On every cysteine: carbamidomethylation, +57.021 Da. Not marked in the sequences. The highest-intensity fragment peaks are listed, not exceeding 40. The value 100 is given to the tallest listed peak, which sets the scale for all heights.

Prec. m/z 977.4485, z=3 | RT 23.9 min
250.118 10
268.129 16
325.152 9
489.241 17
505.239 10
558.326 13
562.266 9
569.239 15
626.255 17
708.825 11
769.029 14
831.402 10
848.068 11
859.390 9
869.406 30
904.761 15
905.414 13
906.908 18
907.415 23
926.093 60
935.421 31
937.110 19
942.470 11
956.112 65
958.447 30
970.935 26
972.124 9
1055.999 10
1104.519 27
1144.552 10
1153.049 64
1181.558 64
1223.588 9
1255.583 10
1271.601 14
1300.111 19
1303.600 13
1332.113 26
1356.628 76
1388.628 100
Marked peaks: 489.241 -> y5; 859.390 -> y9; 708.825 -> y15(2+); 906.908 -> y19(2+); 935.421 -> y20(2+) +G; 970.935 -> y21(2+) +A; 1055.999 -> y23(2+) +GL; 1104.519 -> y24(2+) +P; 1153.049 -> y25(2+) +P; 1181.558 -> y26(2+) +G; 1303.600 -> y28(2+) +P[Oxidation]M; 1332.113 -> y29(2+) +G; 1388.628 -> y30(2+) +P[Oxidation]; 926.093 -> y30(3+); 958.447 -> y31(3+) +P; 268.129 -> b3 +GPP[Oxidation]; 325.152 -> b4 +G; 569.239 -> b6 +P[Oxidation]M; 626.255 -> b7 +G; 1255.583 -> y13-NH3; 250.118 -> b3-H2O; 907.415 -> y19(2+) isotope
First choice: GPP[Oxidation]GP[Oxidation]MGPPGLAGPP[Oxidation]GESGREGAP[Oxidation]GAEGSP[Oxidation]GR (unlikely, 25%); alternatively GPP[Oxidation]GPM[Oxidation]GPPGLAGPP[Oxidation]GESGREGAP[Oxidation]GAEGSP[Oxidation]GR (unlikely, 15%)
The doubt is over which residue is modified.

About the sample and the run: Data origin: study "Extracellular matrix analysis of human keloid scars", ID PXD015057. Sampled organism(s): Homo sapiens. The proteins underwent trypsin digestion. The instrument in this experiment was Q Exactive.